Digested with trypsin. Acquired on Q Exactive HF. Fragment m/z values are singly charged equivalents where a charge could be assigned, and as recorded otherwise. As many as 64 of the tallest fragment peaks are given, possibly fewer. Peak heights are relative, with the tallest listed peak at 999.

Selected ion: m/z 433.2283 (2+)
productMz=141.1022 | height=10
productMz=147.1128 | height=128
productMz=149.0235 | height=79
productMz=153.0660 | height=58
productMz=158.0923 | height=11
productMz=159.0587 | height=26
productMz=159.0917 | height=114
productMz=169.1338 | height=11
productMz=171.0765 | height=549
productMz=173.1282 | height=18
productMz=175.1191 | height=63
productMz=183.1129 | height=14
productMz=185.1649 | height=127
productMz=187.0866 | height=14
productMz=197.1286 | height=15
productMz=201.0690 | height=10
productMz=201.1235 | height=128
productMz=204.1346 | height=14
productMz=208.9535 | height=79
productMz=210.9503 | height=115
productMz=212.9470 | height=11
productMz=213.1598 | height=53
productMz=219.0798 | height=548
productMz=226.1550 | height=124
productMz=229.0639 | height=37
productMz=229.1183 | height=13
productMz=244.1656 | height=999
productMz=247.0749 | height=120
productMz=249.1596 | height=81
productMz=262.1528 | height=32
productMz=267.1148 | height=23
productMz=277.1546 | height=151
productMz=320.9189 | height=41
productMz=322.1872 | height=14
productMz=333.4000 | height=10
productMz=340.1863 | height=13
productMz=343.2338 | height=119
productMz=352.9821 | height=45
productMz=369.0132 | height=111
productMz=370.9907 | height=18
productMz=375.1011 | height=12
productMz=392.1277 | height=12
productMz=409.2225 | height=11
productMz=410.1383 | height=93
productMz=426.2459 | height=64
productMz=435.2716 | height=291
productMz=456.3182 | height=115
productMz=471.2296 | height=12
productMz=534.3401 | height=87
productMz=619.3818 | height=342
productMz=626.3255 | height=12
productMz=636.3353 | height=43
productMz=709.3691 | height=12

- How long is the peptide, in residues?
  Its length is 7 residues.

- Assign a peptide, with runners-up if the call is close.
  DMYLVPK
Match confidence: very strong, 99%
Other candidates: none found

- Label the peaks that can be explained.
  147.1128 → y(1)
169.1338 → internal-VP-28
185.1649 → internal-LV-28
197.1286 → internal-VP
213.1598 → internal-LV
219.0798 → a(2)
226.1550 → y(2)-18
229.0639 → b(2)-18
244.1656 → y(2)
247.0749 → b(2)
249.1596 → internal-YL-28
277.1546 → internal-YL
343.2338 → y(3)
392.1277 → b(3)-18
410.1383 → b(3)
456.3182 → y(4)
619.3818 → y(5)

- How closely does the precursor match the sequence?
  Error in ppm: +0.6 (calculated m/z 433.2280).

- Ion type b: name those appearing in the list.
  b2 and b3.